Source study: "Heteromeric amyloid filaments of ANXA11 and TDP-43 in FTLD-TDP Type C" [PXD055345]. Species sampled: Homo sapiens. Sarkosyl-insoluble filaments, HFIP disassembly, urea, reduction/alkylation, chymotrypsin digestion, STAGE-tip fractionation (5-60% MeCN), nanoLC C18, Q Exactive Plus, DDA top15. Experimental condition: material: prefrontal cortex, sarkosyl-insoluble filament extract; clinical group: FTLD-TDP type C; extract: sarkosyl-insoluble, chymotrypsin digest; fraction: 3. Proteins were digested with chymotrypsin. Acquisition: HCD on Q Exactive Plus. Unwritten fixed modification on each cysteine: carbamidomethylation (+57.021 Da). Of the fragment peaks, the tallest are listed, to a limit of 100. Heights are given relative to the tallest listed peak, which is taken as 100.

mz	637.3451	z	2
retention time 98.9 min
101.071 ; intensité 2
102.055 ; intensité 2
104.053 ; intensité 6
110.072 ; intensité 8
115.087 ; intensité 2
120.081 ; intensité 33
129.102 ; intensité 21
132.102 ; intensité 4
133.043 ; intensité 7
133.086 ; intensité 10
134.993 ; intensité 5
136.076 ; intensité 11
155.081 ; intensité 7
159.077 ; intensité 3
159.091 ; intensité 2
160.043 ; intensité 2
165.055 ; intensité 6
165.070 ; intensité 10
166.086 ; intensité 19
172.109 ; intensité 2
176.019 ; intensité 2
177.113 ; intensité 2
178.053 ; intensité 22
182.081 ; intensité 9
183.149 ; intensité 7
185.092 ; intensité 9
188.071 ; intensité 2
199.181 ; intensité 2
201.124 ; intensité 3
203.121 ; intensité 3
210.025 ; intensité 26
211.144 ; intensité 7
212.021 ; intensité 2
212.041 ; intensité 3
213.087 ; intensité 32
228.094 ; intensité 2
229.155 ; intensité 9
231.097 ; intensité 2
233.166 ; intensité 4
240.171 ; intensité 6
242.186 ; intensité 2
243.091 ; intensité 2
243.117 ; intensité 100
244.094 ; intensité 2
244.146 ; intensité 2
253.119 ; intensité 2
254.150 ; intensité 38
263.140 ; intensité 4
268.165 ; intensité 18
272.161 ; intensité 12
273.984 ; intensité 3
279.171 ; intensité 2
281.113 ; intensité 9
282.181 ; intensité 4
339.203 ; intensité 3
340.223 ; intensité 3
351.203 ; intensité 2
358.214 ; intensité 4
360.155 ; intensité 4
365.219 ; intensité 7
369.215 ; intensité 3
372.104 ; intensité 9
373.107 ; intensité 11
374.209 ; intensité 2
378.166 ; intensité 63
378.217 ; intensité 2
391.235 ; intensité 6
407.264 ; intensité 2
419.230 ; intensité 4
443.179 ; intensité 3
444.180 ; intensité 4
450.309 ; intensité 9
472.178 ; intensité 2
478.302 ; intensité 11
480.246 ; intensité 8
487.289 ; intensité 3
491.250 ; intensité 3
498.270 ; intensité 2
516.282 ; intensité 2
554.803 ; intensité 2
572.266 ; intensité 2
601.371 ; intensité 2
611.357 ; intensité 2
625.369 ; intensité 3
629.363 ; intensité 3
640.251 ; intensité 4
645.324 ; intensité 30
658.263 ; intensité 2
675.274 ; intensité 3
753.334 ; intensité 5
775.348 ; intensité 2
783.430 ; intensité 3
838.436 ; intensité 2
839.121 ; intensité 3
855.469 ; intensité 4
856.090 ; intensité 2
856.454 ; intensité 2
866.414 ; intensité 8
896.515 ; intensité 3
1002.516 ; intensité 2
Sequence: ASLFPLPGLPDF
Estimated probability: 0.99
PTMs: none | Molecular formula: C63H92N12O16 | Theoretical neutral mass: 1272.6754 Da | Error: +0.2 ppm | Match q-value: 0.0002 | Species: Homo sapiens | Observed mass: 1272.676 Da
Ions assigned: 166.086 -> y1; 281.113 -> y2; 378.166 -> y3; 491.250 -> y4; 645.324 -> y6; 855.469 -> y8; 159.077 -> b2; 272.161 -> b3; 419.230 -> b4; 516.282 -> b5; 629.363 -> b6; 360.155 -> y3-H2O; 254.150 -> b3-H2O; 498.270 -> b5-H2O; 611.357 -> b6-H2O; 391.235 -> a4; 601.371 -> a6; 268.165 -> internal LPG; 358.214 -> internal LFP; 365.219 -> internal PLPG; 478.302 -> internal PLPGL; 480.246 -> internal PGLPD; 120.081 -> immonium F